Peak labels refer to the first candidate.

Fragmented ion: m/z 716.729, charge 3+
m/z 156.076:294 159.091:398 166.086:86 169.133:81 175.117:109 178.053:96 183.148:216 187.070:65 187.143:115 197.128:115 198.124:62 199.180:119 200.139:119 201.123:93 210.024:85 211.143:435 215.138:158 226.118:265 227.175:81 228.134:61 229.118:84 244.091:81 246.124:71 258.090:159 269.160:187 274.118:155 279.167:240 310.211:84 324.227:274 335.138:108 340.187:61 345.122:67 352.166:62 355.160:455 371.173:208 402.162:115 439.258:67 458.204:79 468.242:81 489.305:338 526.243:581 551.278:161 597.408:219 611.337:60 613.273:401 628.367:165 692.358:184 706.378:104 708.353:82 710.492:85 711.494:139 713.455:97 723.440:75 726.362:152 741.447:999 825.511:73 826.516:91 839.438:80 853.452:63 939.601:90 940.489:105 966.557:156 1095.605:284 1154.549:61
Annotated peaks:
156.076 y1+
269.160 y2+
526.243 y4+
613.273 y5+
726.362 y6+
839.438 y7+
940.489 y8+
628.367 b6+
741.447 b7+
966.557 b9+
1095.605 b10+
708.353 y6-H2O+
611.337 b6-NH3+
723.440 b7-H2O+
713.455 a7+
324.227 int(IIP)
345.122 int(SPC(cam))
355.160 int(PQE)
371.173 int(PC(cam)L)
458.204 int(LSPC(cam))
468.242 int(IPQE)
Ranked matches:
1. KGELSIIPQEITLLSPC(cam)LH	secure, 99%
Formula: C96H162N24O29S
Source protein: Lysine--tRNA ligase (Kars1, Q99MN1)
Position in protein: 191-209

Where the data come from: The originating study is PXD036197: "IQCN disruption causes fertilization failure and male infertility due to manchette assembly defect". The sample was taken from Mus musculus. The study examines how loss of the IQ-motif protein IQCN causes sperm head defects and fertilization failure. Calmodulin was immunoprecipitated from testes of wild-type and Iqcn knockout mice (two per group) and co-precipitated proteins were quantified label-free by LC-MS to find calmodulin-binding proteins altered by IQCN loss. Sample conditions: strain: C57BL/6J; material: testis; time: 8 weeks of age; extract: calmodulin immunoprecipitation eluate. Proteolysis was carried out with trypsin. MS used: Q Exactive HF. Multiply charged fragments may be listed at their singly charged m/z, since the data were charge-deconvoluted.